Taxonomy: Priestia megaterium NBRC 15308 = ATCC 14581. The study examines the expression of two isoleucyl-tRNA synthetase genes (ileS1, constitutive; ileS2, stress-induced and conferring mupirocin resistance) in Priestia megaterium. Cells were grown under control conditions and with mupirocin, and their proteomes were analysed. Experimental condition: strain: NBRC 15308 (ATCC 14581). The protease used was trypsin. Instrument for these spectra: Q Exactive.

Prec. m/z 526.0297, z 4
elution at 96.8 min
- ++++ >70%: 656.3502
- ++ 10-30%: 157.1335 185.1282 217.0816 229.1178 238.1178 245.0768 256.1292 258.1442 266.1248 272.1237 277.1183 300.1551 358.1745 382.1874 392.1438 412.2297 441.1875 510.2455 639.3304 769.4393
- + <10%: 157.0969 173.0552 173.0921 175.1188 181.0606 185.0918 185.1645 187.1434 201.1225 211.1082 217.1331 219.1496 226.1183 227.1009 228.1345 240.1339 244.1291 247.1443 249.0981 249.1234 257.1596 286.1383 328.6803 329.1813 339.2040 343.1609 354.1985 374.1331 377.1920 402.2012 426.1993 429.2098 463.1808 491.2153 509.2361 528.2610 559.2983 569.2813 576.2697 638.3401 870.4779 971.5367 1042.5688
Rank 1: ALDEFVIDGVATTIPFHQK - very strong, 99%
Chemical formula: C97H149N23O29; Precursor mass error: +0.3 ppm; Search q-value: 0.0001; Stretches of unproven order: A1-L2, E4-F5, V6-V10, H17-K19
Peak labels:
412.23 → y3
559.30 → y4
656.35 → y5
328.68 → y5 2+
769.44 → y6
870.48 → y7
971.54 → y8
1042.57 → y9
185.13 → b2
300.16 → b3
576.27 → b5
257.16 → y2-H2O
258.14 → y2-NH3
639.33 → y5-NH3
157.13 → a2
228.13 → int. GVA
272.12 → int. DGV
286.14 → int. IDG
329.18 → int. GVAT
343.16 → int. DGVA
374.13 → int. DEF-H2O
382.19 → int. PFH
392.14 → int. DEF
491.22 → int. DEFV
510.25 → int. PFHQ